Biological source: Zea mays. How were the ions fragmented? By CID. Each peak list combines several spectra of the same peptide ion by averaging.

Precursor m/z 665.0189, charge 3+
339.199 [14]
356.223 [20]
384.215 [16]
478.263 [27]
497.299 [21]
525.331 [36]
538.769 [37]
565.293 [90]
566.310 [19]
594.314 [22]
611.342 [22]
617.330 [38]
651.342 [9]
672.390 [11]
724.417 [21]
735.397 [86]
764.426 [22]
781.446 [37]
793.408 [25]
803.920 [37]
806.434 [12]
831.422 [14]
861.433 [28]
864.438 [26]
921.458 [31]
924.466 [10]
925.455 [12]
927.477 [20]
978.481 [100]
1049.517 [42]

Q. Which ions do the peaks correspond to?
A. y4 478.263 | y5 565.293 | y7 735.397 | y8 864.438 | y9 921.458 | y10 978.481 | y11 1049.517 | b5 384.215 | b6 497.299 | b7 611.342 | b9 781.446 | y19-NH3 2+ 924.466 | b7-NH3 594.314 | b9-NH3 764.426 | b10-NH3 927.477 | a5 356.223

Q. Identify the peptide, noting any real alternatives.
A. AGLAALNLGYAGGEAVSTMVK
Posterior probability: 99%

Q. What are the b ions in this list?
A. b5, b6, b7 and b9.

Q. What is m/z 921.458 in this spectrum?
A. The peak at m/z 921.458 is the ion y9, which here means the last 9 residues (GEAVSTMVK), charge 1+.

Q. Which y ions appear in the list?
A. y4, y5, y7, y8, y9, y10 and y11.

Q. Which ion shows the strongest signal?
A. The ion y10 accounts for m/z 978.481: the last 10 residues (GGEAVSTMVK), charge 1+.